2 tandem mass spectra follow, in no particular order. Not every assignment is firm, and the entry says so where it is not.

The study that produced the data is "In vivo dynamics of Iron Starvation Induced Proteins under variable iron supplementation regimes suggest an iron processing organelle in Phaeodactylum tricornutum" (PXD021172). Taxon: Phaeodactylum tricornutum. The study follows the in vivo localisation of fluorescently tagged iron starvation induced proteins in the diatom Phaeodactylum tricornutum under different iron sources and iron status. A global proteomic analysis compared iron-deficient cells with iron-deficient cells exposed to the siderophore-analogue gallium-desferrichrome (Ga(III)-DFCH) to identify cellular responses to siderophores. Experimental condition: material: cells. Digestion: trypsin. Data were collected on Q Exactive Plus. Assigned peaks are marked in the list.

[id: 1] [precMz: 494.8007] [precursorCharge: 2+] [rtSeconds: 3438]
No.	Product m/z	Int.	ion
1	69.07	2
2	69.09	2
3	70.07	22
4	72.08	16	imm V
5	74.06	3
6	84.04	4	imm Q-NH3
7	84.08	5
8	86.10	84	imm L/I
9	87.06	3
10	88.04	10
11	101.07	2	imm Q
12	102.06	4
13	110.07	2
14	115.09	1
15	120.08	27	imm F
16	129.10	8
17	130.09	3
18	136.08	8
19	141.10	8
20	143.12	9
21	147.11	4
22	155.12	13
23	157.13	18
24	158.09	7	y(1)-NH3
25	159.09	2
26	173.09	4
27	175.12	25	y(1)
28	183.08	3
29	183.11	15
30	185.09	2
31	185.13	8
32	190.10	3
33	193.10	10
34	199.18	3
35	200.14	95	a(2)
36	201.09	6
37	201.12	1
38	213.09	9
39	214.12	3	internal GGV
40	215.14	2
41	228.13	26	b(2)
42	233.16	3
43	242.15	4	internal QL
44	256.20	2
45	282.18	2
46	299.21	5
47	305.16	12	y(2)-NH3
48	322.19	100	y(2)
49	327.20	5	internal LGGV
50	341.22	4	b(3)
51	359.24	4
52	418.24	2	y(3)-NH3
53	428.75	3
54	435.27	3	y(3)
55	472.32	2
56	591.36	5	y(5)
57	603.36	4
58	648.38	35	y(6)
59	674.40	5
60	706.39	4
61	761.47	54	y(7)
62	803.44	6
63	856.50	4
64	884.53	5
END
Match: VQLGGVLFR [leaning, 75%]; or another sequence or form [doubtful, 25%]

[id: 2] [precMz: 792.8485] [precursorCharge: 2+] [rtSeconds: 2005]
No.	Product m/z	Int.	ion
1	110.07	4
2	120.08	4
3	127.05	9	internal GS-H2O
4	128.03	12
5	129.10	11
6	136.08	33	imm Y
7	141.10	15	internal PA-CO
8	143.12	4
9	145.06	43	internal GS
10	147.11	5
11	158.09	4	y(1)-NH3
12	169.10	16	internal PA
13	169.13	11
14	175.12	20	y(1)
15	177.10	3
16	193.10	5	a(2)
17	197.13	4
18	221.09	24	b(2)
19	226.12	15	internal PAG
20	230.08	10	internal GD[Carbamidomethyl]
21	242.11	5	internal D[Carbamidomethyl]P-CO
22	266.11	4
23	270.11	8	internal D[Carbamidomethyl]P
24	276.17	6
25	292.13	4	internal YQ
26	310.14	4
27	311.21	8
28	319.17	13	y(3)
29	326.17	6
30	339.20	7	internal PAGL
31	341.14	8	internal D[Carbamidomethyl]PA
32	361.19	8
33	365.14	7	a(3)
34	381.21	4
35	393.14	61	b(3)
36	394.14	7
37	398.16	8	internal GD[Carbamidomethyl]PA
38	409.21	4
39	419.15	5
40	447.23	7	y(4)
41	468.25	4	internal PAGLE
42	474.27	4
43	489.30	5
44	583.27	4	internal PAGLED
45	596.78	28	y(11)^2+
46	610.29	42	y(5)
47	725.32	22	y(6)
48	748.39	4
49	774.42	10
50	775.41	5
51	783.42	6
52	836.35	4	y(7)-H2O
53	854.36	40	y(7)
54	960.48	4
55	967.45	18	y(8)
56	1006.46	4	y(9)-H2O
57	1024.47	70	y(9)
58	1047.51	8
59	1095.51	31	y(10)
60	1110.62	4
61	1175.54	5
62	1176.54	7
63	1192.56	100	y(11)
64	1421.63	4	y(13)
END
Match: YGD[Carbamidomethyl]PAGLEDYQGSR [leaning, 80%]; or [Carbamidomethyl]-YGDPAGLEDYQGSR [doubtful, 10%]
The peaks do not settle the modification site.
Protein match: Thioredoxin domain-containing protein (PTTT1_LOCUS926, A0A8J9T430)